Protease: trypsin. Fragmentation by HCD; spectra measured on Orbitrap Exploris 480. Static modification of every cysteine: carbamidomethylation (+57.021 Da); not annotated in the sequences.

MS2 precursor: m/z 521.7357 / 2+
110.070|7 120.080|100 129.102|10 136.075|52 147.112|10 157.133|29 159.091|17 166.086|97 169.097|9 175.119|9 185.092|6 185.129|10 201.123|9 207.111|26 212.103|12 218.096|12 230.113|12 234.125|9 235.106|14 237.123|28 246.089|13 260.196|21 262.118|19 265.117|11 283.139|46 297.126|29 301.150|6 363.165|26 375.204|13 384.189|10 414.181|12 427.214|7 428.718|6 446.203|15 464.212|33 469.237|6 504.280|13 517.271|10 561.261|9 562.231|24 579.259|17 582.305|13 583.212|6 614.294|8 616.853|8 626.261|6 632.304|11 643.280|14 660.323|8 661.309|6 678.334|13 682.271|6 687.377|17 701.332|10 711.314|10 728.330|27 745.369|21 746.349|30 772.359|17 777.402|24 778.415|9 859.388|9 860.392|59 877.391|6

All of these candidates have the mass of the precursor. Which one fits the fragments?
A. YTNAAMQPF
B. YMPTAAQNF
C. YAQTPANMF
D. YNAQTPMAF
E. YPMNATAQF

Candidate C: YAQTPANMF. The number of matched b and y ions is 3 for A, 2 for B, 10 for C, 3 for D and 2 for E.

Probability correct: 0.99
Peak annotations:
immonium F 120.080
immonium Y 136.075
y1 166.086
int(PA) 169.097
a2 207.111
int(QT-18) 212.103
int(NM-28) 218.096
int(QT) 230.113
b2 235.106
int(NM) 246.089
int(PAN) 283.139
y2 297.126
int(AQT) 301.150
b3 363.165
int(TPAN) 384.189
int(PANM) 414.181
b4-18 446.203
b4 464.212
b5 561.261
y5-17 562.231
y5 579.259
b6-18 614.294
b6 632.304
b7-18 728.330
b7 746.349
b8-18 859.388
b8 877.391